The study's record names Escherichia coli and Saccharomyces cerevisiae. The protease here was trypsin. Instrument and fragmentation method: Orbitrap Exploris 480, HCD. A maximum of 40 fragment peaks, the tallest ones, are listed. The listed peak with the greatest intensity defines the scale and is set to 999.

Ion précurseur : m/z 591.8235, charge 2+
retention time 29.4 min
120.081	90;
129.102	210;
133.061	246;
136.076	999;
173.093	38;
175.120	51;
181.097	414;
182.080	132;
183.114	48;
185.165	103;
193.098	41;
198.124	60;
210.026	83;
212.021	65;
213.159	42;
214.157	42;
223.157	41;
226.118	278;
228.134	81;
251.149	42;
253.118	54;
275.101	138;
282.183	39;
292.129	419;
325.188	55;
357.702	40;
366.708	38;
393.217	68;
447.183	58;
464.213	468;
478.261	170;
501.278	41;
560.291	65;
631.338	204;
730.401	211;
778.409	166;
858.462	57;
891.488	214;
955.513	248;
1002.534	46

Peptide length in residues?
Length: 10 residues.

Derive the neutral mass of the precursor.
Take the m/z, subtract 1.00728, multiply what remains by 2, and you get 1181.632 Da.

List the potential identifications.
1) INPQVAWAQR (high, 99%)

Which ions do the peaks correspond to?
175.120 = y1 | 228.134 = b2 | 325.188 = b3 | 478.261 = y8++ | 560.291 = y4 | 631.338 = y5 | 730.401 = y6 | 858.462 = y7 | 955.513 = y8

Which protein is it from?
Co-chaperone protein SBA1 (SBA1, P28707, Saccharomyces cerevisiae), residues 6 to 15.

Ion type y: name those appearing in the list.
y1, y4, y5, y6, y7 and y8.

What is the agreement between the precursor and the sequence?
Referenced to the computed m/z of 591.8225, the error is +1.6 ppm.

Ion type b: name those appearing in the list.
b2 and b3.